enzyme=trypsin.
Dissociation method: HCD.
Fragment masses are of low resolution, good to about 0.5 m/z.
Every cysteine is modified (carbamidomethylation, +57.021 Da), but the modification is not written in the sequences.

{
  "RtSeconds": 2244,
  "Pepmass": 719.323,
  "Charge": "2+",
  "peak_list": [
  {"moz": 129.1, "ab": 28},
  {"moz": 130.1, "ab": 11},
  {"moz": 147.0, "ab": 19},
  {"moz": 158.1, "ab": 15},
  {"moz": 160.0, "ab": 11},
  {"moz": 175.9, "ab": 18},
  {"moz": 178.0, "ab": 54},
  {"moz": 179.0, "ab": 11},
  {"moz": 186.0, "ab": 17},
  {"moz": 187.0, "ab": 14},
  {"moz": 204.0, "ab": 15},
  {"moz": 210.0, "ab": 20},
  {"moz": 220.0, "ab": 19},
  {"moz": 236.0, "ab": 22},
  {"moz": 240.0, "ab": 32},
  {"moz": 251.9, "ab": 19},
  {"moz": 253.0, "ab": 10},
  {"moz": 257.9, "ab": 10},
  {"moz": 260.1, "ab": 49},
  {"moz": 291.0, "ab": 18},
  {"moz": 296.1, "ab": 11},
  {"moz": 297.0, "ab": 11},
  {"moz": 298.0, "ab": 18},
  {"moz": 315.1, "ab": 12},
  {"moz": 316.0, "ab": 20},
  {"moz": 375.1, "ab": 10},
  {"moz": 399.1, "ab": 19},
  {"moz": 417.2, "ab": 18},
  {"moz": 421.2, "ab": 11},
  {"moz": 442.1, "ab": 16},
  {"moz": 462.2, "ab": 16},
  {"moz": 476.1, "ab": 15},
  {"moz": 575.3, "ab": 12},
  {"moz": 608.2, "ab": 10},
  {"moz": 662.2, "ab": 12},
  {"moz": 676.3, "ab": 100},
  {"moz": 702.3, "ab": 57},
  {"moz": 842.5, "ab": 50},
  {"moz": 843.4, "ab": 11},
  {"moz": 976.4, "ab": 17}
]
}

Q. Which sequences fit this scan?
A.
1) ADQFANEWGQSGK (high, 99%)

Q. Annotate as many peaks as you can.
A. 129.1 -> y1-H2O, 147.0 -> y1, 186.0 -> y2-H2O, 204.0 -> y2, 291.0 -> y3, 297.0 -> b3-H2O, 298.0 -> b3-NH3, 315.1 -> b3, 462.2 -> b4, 476.1 -> y5, 662.2 -> y6, 976.4 -> y9

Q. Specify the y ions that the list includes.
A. y1, y2, y3, y5, y6 and y9.